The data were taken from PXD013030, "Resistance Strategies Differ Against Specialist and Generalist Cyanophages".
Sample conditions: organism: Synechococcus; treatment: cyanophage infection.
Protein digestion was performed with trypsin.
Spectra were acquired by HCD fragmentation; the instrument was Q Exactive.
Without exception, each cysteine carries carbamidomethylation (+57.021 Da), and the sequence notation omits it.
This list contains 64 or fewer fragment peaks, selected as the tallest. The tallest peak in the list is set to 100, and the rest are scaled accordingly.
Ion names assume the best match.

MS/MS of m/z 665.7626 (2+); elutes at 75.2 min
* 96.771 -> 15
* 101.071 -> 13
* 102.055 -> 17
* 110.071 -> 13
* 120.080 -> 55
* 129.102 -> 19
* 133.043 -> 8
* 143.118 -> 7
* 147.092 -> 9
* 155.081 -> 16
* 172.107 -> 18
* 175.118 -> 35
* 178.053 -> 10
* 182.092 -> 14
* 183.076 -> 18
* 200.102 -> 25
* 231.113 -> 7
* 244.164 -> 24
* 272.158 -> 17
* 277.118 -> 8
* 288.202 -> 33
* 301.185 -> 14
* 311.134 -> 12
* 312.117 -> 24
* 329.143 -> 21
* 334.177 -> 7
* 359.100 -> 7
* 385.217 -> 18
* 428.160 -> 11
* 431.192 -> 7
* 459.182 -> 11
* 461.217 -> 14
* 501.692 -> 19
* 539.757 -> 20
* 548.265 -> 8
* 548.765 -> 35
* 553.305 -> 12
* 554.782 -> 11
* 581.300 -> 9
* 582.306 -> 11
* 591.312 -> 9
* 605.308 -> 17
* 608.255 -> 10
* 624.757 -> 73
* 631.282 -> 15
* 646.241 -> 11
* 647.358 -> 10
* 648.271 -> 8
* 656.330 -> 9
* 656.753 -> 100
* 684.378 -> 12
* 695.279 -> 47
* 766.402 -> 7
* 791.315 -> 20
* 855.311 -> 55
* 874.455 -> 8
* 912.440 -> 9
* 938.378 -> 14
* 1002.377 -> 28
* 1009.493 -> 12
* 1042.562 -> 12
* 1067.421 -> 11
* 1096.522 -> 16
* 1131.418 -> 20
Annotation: 656.753 (prec-H2O^2), 120.080 (imm(F)), 855.311 (y7), 695.279 (y6), 1002.377 (y8), 200.102 (b2), 244.164 (y2), 312.117 (b3-NH3), 329.143 (b3), 791.315 (y7-CH4SO), 1131.418 (y9), 129.102 (y1-H2O), 501.692 (y8^2), 172.107 (a2), 183.076 (b2-NH3), 102.055 (imm(E)), 155.081 (int(GP)), 631.282 (y6-CH4SO), 938.378 (y8-CH4SO), 301.185 (y3), 461.217 (y4), 182.092 (b2-H2O), 101.071 (a1), 311.134 (b3-H2O), 1067.421 (y9-CH4SO), 428.160 (y7^2), 459.182 (b4-NH3), 608.255 (y5), 277.118 (int(EF)), 133.043 (imm(C(cam)))
Sequence: QAEFCSM(+15.99)CGPK
Confidence: confident
Other candidates: nothing close
Mass error: -3.4 ppm | Share of listed intensity explained: 57% | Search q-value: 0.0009